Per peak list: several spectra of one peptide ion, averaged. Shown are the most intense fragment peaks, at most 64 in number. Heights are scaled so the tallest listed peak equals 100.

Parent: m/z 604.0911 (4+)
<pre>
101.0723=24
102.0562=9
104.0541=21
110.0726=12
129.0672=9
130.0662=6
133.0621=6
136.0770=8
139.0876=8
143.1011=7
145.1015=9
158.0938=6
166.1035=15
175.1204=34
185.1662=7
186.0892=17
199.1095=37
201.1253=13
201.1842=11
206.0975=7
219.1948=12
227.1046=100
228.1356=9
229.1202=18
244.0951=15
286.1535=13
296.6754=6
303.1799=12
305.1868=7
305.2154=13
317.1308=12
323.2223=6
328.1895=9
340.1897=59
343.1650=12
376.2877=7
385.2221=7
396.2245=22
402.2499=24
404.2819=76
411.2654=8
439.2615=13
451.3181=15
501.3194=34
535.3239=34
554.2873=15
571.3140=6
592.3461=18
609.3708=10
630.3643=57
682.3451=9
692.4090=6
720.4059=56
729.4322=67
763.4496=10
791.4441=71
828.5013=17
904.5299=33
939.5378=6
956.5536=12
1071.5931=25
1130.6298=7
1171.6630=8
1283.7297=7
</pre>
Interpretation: (+304.21)-VMGQALPELVDQVVEVVQR
Probability correct: 0.99
Not ruled out: none found
Modified residues: an iTRAQ 8-plex tag on the N-terminus; Intensity explained: 84%; Protein: UPF0250 protein YbeD (ybeD, P0A8J4); Residues whose order the peaks leave open: P7-E8, L9-V10
Fragment annotation:
- y1, 175.1204
- y2, 303.1799
- y3, 402.2499
- y4, 501.3194
- y5, 630.3643
- y6, 729.4322
- y7, 828.5013
- y8, 956.5536
- y9, 1071.5931
- y11, 1283.7297
- b1, 404.2819
- b2, 535.3239
- b3, 592.3461
- b4, 720.4059
- b5, 791.4441
- b6, 904.5299
- b8, 1130.6298
- y1-17, 158.0938
- y2-17, 286.1535
- y3-17, 385.2221
- y8-17, 939.5378
- a1, 376.2877
- a4, 692.4090
- a5, 763.4496
- GQ internal, 186.0892
- PE-28 internal, 199.1095
- VE-28 internal, 201.1253
- PE internal, 227.1046
- QV internal, 228.1356
- VE internal, 229.1202
- DQ internal, 244.0951
- MGQ internal, 317.1308
- LVD internal, 328.1895
- LPE internal, 340.1897
- VDQ internal, 343.1650
- PELV internal, 439.2615
- PELVD internal, 554.2873
- PELVDQ internal, 682.3451
- Q immonium, 101.0723
- E immonium, 102.0562
- M immonium, 104.0541
- cleaved tag, 305.2154

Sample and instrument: The sample is from Escherichia coli. Fragmentation by HCD.